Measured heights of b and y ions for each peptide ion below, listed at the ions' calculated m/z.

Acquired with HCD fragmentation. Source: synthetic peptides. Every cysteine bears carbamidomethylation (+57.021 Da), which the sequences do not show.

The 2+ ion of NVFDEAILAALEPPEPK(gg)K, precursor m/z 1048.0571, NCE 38
214.119, 0.120 (b2)
361.187, 0.050 (b3)
389.251, 0.050 (y2)
476.214, 0.030 (b4)
486.303, 0.610 (y3)
597.330, 0.040 (y10^2)
605.257, 0.030 (b5)
615.346, 0.030 (y4)
676.294, 0.100 (b6)
712.399, 0.090 (y5)
789.378, 0.050 (b7)
809.452, 1.000 (y6)
810.454, 0.340 (y14^2)
902.462, 0.030 (b8)
938.494, 0.040 (y7)
1051.578, 0.030 (y8)
1122.615, 0.060 (y9)
1193.652, 0.080 (y10)
1306.737, 0.060 (y11)

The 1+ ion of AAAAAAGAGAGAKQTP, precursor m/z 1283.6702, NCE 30
285.156, 0.349 (b4)
356.193, 0.512 (b5)
427.230, 0.349 (b6)
484.251, 0.977 (b7)
544.309, 0.419 (y5)
555.289, 0.442 (b8)
601.330, 0.837 (y6)
612.310, 1.000 (b9)
672.367, 0.279 (y7)
683.347, 0.535 (b10)
729.389, 0.977 (y8)
740.369, 0.209 (b11)
800.426, 0.209 (y9)
857.448, 0.884 (y10)
928.485, 0.512 (y11)
999.522, 0.279 (y12)
1070.559, 0.186 (y13)

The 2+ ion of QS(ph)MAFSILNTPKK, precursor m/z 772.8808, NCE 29
147.113, 0.150 (y1)
275.208, 0.070 (y2)
296.064, 0.090 (b2)
372.261, 0.440 (y3)
473.308, 0.200 (y4)
498.142, 0.100 (b4)
524.313, 0.140 (y9^2)
559.832, 0.090 (y10^2)
587.351, 0.320 (y5)
625.352, 0.090 (y11^2)
700.435, 0.730 (y6)
813.519, 0.280 (y7)
900.551, 1.000 (y8)
1047.620, 0.690 (y9)
1118.657, 0.260 (y10)
1249.697, 0.120 (y11)

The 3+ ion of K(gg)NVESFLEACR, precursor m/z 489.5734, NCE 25
175.119, 0.070 (y1)
203.597, 0.020 (y3^2)
268.118, 0.020 (y4^2)
324.660, 0.130 (y5^2)
335.150, 0.070 (y2)
336.669, 0.010 (b5^2)
357.188, 0.030 (b2)
398.195, 0.020 (y6^2)
406.187, 0.440 (y3)
410.203, 0.020 (b6^2)
456.257, 0.070 (b3)
466.745, 0.020 (b7^2)
535.229, 1.000 (y4)
585.299, 0.070 (b4)
648.313, 0.460 (y5)
672.331, 0.250 (b5)
795.382, 0.050 (y6)
819.400, 0.590 (b6)
882.414, 0.080 (y7)
932.484, 0.090 (b7)

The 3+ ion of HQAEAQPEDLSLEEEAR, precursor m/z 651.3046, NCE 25
175.119, 0.040 (y1)
233.606, 0.010 (b4^2)
246.156, 0.070 (y2)
266.125, 0.050 (b2)
269.124, 0.040 (b5^2)
333.154, 0.050 (b6^2)
337.162, 0.020 (b3)
373.688, 0.030 (y6^2)
375.199, 0.050 (y3)
381.680, 0.020 (b7^2)
417.204, 0.020 (y7^2)
446.201, 0.020 (b8^2)
466.204, 0.110 (b4)
473.746, 0.020 (y8^2)
503.715, 0.100 (b9^2)
504.241, 0.140 (y4)
537.242, 0.160 (b5)
560.257, 0.050 (b10^2)
603.773, 0.080 (b11^2)
633.284, 0.420 (y5)
644.307, 0.540 (y11^2)
665.300, 1.000 (b6)
746.368, 0.270 (y6)
833.400, 0.460 (y7)
891.396, 0.050 (b8)
946.484, 0.090 (y8)
1006.422, 0.190 (b9)
1061.511, 0.180 (y9)
1119.506, 0.040 (b10)
1190.554, 0.030 (y10)
1206.539, 0.030 (b11)
1287.606, 0.120 (y11)

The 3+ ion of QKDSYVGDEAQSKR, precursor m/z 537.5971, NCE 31
175.119, 0.227 (y1)
295.174, 0.409 (y5^2)
303.214, 0.091 (y2)
359.696, 0.455 (y6^2)
390.246, 0.409 (y3)
417.209, 0.182 (y7^2)
445.720, 0.955 (y8^2)
495.254, 0.773 (y9^2)
518.305, 0.636 (y4)
576.786, 0.273 (y10^2)
589.342, 0.545 (y5)
620.302, 0.364 (y11^2)
622.283, 0.091 (b5)
677.815, 1.000 (y12^2)
718.384, 0.273 (y6)
741.863, 0.136 (y13^2)
833.411, 0.227 (y7)
890.433, 0.955 (y8)
893.400, 0.045 (b8)
989.501, 0.136 (y9)